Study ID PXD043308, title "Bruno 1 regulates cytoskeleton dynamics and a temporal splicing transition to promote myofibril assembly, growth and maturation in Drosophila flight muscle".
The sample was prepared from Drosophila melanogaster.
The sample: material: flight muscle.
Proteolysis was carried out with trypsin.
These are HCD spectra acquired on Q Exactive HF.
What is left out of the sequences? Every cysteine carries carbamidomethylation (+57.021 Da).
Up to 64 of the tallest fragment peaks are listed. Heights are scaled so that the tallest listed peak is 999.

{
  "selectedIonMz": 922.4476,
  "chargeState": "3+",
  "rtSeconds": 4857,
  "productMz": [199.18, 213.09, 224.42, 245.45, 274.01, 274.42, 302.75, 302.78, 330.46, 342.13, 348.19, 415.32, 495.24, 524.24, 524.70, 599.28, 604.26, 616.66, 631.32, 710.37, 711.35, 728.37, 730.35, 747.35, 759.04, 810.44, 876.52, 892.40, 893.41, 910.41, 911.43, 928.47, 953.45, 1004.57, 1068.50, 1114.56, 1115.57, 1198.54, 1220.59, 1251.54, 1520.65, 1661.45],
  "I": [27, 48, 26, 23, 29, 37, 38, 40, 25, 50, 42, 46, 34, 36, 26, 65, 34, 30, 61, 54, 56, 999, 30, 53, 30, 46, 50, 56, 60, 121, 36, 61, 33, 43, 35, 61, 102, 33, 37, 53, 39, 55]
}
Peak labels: [(348.19, "y3+"), (631.32, "y5+"), (728.37, "y6+"), (928.47, "y8+"), (1114.56, "y9+"), (747.35, "b7+"), (910.41, "b8+"), (1251.54, "b11+"), (710.37, "y6-H2O+"), (711.35, "y6-NH3+"), (599.28, "b6-NH3+"), (892.40, "b8-H2O+"), (1520.65, "b14-H2O+"), (213.09, "internal PD"), (342.13, "internal PDE"), (495.24, "internal PPWN"), (893.41, "b8-H2O+ M+1")]
Candidate: QFSGPVMYPDEVTSLWTVPPWNSK
Match probability: 90%
Modifications: none | Calculated mass: 2764.3207 Da | Precursor error: +0.1 ppm | Cleavages seen: 8 of 23 | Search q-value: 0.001 | From protein: Complex I-49kD (ND-49, Q9V4E0) | Position in protein: 51-74 | Protein's organism: Drosophila melanogaster | Residues the ladder does not order: Q1-M7, P9-E11, V12-L15, T17-V18, P20-W21, N22-K24